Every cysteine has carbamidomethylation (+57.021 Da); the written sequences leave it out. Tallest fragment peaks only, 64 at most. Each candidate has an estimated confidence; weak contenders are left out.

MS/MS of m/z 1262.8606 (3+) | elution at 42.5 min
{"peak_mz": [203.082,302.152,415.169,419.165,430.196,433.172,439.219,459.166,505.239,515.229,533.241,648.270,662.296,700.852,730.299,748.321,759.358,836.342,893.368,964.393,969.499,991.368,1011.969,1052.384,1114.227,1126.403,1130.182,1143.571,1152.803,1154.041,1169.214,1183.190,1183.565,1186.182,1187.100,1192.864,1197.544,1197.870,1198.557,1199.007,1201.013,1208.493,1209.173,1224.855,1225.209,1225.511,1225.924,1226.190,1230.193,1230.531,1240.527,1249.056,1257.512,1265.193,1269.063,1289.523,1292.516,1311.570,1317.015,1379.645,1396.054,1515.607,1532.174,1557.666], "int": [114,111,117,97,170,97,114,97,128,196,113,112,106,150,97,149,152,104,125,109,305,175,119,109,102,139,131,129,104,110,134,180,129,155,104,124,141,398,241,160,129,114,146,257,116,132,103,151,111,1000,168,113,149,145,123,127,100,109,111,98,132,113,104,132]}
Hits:
#1 MAETVDTSEMVNGATEQRTS[+79.9663]S[+79.9663]KESSPIPSPTSDR via the M+1 peak (long shot, 20%)
#2 MAETVDTSEMVNGATEQRT[+79.9663]SS[+79.9663]KESSPIPSPTSDR via the M+1 peak (long shot, 10%)
#3 MAETVDTSEMVNGAT[+79.9663]EQRTSS[+79.9663]KESSPIPSPTSDR via the M+1 peak (long shot, 10%)
#4 MAETVDTSEMVNGATEQRTSSKES[+79.9663]S[+79.9663]PIPSPTSDR via the M+1 peak (long shot, 5%)
The peaks do not settle the modification site.
Neutral mass: 3785.560 Da (M+1 peak)
Peaks accounted for, taking the likeliest candidate: 1230.531 [y22-H2O++]; 969.499 [y9]; 430.196 [int. ATEQ]; 759.358 [y7]; 700.852 [y13++]; 748.321 [b7]; 1257.512 [b22++]; 1143.571 [y11]; 415.169 [b4-H2O]; 203.082 [b2]; 1208.493 [b22-H3PO4++]; 964.393 [b9]; 433.172 [b4]; 730.299 [b7-H2O]

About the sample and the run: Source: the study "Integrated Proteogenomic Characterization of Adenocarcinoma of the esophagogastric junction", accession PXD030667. The sample material stems from Homo sapiens. Enzyme used for proteolysis: trypsin. Acquisition was done on autoflex.